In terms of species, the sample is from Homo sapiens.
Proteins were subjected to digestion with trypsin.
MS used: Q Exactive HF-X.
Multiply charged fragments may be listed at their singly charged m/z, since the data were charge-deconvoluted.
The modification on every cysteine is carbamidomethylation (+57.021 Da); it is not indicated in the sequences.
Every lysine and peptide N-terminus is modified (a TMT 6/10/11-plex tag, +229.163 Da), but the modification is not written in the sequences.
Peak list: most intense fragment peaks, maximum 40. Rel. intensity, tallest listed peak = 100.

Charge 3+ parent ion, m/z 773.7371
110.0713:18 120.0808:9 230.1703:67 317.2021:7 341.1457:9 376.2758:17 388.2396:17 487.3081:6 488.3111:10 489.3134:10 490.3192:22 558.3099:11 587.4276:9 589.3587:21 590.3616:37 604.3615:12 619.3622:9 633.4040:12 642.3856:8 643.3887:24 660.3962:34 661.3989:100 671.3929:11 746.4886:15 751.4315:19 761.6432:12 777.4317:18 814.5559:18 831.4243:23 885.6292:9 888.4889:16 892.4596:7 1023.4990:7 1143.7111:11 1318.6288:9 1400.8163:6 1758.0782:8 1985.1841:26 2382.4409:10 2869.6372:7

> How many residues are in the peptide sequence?
Residues: 15.

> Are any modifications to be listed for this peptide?
No modifications to list.

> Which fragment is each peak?
y1+: 376.2758
y2+: 490.3192
y3+: 604.3615
y4+: 751.4315
y5+: 888.4889
b3+: 558.3099
b4+: 671.3929
b5+: 831.4243
b9+: 1318.6288
PEN internal: 341.1457
imm(H): 110.0713
imm(F): 120.0808
whole tag: 230.1703

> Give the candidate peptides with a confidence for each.
AQELCPENFIHFNNK [99%]